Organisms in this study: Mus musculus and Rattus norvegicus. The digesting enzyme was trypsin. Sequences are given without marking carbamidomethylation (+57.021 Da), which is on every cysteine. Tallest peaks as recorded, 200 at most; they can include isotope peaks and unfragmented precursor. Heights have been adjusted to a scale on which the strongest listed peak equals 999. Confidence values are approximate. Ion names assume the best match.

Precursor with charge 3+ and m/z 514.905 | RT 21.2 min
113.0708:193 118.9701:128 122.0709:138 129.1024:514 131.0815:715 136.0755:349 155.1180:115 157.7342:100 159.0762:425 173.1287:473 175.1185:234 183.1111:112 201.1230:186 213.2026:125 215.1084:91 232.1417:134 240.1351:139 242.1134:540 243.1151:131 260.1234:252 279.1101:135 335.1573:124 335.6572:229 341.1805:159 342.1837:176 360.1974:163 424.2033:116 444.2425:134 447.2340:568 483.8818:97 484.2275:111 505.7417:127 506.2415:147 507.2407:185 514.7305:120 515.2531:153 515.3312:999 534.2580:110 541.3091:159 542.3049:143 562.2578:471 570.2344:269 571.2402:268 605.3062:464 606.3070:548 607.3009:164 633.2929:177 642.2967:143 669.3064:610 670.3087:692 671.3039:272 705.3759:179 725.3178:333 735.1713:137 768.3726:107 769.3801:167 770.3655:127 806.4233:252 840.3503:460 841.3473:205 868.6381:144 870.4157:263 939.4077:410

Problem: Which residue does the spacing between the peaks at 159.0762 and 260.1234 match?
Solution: With a residue mass of 101.0477, threonine (T) matches the gap of 101.0472.

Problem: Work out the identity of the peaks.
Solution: 175.1185 y1; 232.1417 y2; 360.1974 y3; 447.2340 y4; 562.2578 y5; 725.3178 y6; 840.3503 y7; 939.4077 y8; 534.2580 y9^2; 642.2967 y11^2; 159.0762 b2; 260.1234 b3; 633.2929 y11-H2O^2; 242.1134 b3-H2O; 131.0815 a2; 444.2425 SEKV internal; 136.0755 immonium Y; 243.1151 b3-H2O M+1; 841.3473 y7 M+1

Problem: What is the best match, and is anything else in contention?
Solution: GTTSEKVDYDSQGR (prob. 99%)